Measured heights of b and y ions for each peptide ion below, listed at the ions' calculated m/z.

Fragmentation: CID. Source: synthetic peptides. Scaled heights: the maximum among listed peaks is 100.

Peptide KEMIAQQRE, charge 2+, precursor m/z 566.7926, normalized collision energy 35
x=258.145 y=17 b2
x=287.157 y=1 b5++
x=304.162 y=4 y2
x=372.704 y=2 y6++
x=389.185 y=9 b3
x=415.215 y=4 b7++
x=432.220 y=21 y3
x=438.224 y=3 y7++
x=493.266 y=27 b8++
x=502.269 y=46 b4
x=502.745 y=11 y8++
x=560.279 y=46 y4
x=573.307 y=3 b5
x=631.316 y=99 y5
x=701.365 y=7 b6
x=744.400 y=48 y6
x=829.424 y=4 b7
x=875.440 y=100 y7
x=1004.483 y=83 y8

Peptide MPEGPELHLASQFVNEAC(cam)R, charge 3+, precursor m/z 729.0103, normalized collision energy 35
x=229.101 y=4 b2
x=335.150 y=10 y2
x=358.143 y=13 b3
x=374.674 y=3 y6++
x=406.187 y=21 y3
x=415.165 y=5 b4
x=446.205 y=33 b8++
x=448.208 y=3 y7++
x=502.747 y=36 b9++
x=512.217 y=4 b5
x=535.229 y=15 y4
x=538.266 y=45 b10++
x=555.753 y=7 y9++
x=581.782 y=18 b11++
x=591.272 y=5 y10++
x=641.260 y=11 b6
x=645.811 y=40 b12++
x=647.814 y=14 y11++
x=649.272 y=85 y5
x=716.344 y=6 y12++
x=719.345 y=51 b13++
x=748.341 y=73 y6
x=754.344 y=8 b7
x=768.879 y=32 b14++
x=772.886 y=19 y13++
x=825.901 y=20 b15++
x=837.407 y=1 y14++
x=885.933 y=33 y15++
x=890.422 y=18 b16++
x=891.403 y=26 b8
x=895.409 y=66 y7
x=914.444 y=61 y16++
x=925.941 y=14 b17++
x=978.965 y=53 y17++
x=1004.487 y=6 b9
x=1005.956 y=11 b18++
x=1023.468 y=18 y8
x=1027.492 y=100 y18++
x=1075.524 y=12 b10
x=1110.500 y=34 y9
x=1162.556 y=5 b11
x=1181.537 y=26 y10
x=1290.615 y=3 b12
x=1294.621 y=7 y11
x=1437.683 y=1 b13
x=1536.752 y=1 b14

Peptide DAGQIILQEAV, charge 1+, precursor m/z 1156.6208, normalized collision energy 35
x=485.235 y=2 b5
x=559.309 y=3 y5
x=598.320 y=11 b6
x=672.393 y=4 y6
x=711.404 y=15 b7
x=785.477 y=1 y7
x=839.462 y=21 b8
x=968.505 y=61 b9
x=970.557 y=4 y9
x=1039.542 y=100 b10
x=1041.594 y=2 y10

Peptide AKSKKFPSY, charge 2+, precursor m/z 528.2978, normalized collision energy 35
x=182.081 y=8 y1
x=200.139 y=22 b2
x=269.113 y=17 y2
x=287.171 y=5 b3
x=366.166 y=35 y3
x=385.216 y=7 y6++
x=394.245 y=7 b7++
x=415.266 y=12 b4
x=428.732 y=32 y7++
x=437.761 y=30 b8++
x=492.779 y=17 y8++
x=513.234 y=22 y4
x=543.361 y=10 b5
x=641.329 y=19 y5
x=690.430 y=28 b6
x=769.424 y=23 y6
x=787.482 y=3 b7
x=856.456 y=100 y7
x=874.515 y=4 b8

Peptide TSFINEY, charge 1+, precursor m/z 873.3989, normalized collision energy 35
x=311.124 y=2 y2
x=336.155 y=8 b3
x=425.167 y=20 y3
x=449.239 y=13 b4
x=538.251 y=13 y4
x=563.282 y=19 b5
x=685.319 y=27 y5
x=692.325 y=100 b6
x=772.351 y=1 y6

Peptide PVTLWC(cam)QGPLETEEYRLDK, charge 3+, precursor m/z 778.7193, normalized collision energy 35
x=298.176 y=6 b3
x=411.260 y=5 b4
x=412.219 y=3 y6++
x=476.740 y=2 y7++
x=527.264 y=5 y8++
x=531.325 y=3 y4
x=591.786 y=3 y9++
x=597.340 y=6 b5
x=648.328 y=14 y10++
x=694.388 y=9 y5
x=696.854 y=7 y11++
x=725.365 y=16 y12++
x=757.370 y=15 b6
x=789.394 y=4 y13++
x=823.431 y=5 y6
x=869.409 y=35 y14++
x=885.429 y=4 b7
x=942.450 y=8 b8
x=952.473 y=4 y7
x=962.449 y=64 y15++
x=980.467 y=1 b16++
x=1018.991 y=11 y16++
x=1037.009 y=3 b17++
x=1039.503 y=4 b9
x=1053.521 y=6 y8
x=1069.515 y=100 y17++
x=1094.523 y=6 b18++
x=1119.049 y=3 y18++
x=1152.587 y=1 b10
x=1182.564 y=2 y9
x=1281.630 y=1 b11
x=1382.677 y=2 b12
x=1392.701 y=1 y11